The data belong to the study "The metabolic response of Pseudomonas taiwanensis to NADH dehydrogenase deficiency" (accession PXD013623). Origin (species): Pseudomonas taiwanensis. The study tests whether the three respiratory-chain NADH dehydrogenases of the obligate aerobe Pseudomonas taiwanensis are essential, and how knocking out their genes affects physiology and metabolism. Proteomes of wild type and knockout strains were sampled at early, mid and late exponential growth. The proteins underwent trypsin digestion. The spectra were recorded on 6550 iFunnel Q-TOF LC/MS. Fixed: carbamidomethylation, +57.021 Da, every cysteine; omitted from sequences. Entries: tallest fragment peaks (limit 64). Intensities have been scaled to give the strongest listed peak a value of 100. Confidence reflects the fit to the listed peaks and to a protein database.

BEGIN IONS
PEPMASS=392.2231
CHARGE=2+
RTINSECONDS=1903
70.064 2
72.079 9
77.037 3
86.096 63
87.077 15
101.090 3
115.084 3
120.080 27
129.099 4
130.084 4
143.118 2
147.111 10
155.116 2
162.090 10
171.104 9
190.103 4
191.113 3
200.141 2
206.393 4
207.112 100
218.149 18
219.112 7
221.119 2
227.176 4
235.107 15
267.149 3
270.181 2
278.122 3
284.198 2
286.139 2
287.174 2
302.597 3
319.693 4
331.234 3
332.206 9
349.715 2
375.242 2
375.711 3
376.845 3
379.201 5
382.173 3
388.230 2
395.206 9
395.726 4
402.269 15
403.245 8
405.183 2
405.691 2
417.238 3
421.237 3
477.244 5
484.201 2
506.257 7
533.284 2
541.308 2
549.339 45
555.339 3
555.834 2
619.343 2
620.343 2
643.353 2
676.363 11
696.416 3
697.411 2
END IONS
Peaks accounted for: 147.111: y1 +K, 218.149: y2 +A, 331.234: y3 +L, 402.269: y4 +A, 549.339: y5 +F, 696.416: y6 +F, 235.107: b2 +SF, 382.173: b3 +F, 130.084: y1-17, 200.141: y2-18, 207.112: a2, 219.112: internal-FA, 86.096: immonium L/I, 120.080: immonium F
Sequences that fit:
  SFFALAK: 0.99
Mods: none
Monoisotopic mass: 782.4327 Da
Precursor error: -1.3 ppm
Intensity explained: 61%